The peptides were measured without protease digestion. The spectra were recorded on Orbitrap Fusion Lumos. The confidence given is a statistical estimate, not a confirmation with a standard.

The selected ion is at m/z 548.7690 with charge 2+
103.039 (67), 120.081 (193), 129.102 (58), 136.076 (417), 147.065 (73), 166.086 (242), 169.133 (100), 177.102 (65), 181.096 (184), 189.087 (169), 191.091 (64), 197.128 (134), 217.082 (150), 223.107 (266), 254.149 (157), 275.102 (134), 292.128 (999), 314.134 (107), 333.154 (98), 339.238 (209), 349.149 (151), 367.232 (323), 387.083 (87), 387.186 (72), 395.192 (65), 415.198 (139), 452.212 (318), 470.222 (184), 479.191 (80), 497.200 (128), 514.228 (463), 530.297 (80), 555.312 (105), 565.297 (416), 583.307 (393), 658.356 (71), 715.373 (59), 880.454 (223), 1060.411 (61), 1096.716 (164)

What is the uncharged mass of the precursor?
From (m/z − 1.00728) × 2 we get 1095.523 Da.

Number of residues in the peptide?
A total of 10 residues.

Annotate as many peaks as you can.
166.09	y(1) +F
223.11	y(2) +G
514.23	y(4) +YQ
880.45	y(8)
217.08	b(2) +SE
314.13	b(3) +P
470.22	b(5) +VG
583.31	b(6) +I
333.15	y(3)-H2O
497.20	y(4)-NH3
395.19	b(4)-H2O
452.21	b(5)-H2O
565.30	b(6)-H2O
189.09	a(2)
555.31	a(6)
169.13	internal-PV-CO
197.13	internal-PV
254.15	internal-PVG
292.13	internal-YQ
349.15	internal-YQG
367.23	internal-PVGI
530.30	internal-PVGIY
658.36	internal-PVGIYQ
120.08	Imm-F
136.08	Imm-Y

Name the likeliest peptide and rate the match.
SEPVGIYQGF
Confidence: 0.99